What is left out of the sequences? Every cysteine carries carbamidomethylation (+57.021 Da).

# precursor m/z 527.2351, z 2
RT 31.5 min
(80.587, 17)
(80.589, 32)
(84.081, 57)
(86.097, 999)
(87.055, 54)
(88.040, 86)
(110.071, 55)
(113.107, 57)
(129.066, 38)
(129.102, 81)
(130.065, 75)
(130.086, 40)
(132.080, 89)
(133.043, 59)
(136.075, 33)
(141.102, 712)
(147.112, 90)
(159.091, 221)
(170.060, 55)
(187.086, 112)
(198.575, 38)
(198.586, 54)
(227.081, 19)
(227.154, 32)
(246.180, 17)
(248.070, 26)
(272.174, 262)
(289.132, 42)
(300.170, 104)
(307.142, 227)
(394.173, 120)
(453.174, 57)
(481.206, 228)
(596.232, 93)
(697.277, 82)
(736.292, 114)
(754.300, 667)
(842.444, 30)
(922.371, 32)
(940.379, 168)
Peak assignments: 147.112 is y1+, 307.142 is y2+, 394.173 is y3+, 481.206 is y4+, 596.232 is y5+, 697.277 is y6+, 754.300 is y7+, 940.379 is y8+, 300.170 is b2+, 129.102 is y1-H2O+, 130.086 is y1-NH3+, 289.132 is y2-H2O+, 736.292 is y7-H2O+, 922.371 is y8-H2O+, 272.174 is a2+, 248.070 is internal-SC, 84.081 is immonium K-NH3, 86.097 is immonium L/I, 88.040 is immonium D, 133.043 is immonium C(cam), 159.091 is immonium W
Best match: IWGTDSSCK - 0.99
PTMs: only the fixed ones
Mass error: -3.8 ppm
Share of listed intensity explained: 71%
Protein: Transferrin receptor protein 1 (TFRC, A0AAA9U1C1)
Observed mass: 1052.456 Da
Order not shown by the fragments: none

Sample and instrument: Taxonomy: Bos taurus. Conditions of this sample: strain: TBL20 (BL20 infected with Theileria annulata Hissar); material: extracellular vesicles from culture supernatant; treatment: Theileria annulata infection; time: 12 hours conditioning; medium: RPMI with 20% EV-depleted fetal calf serum; extract: ultracentrifugation EV pellet, tryptic digest. Proteins were cut into peptides with trypsin. The mass spectrometer was Q Exactive.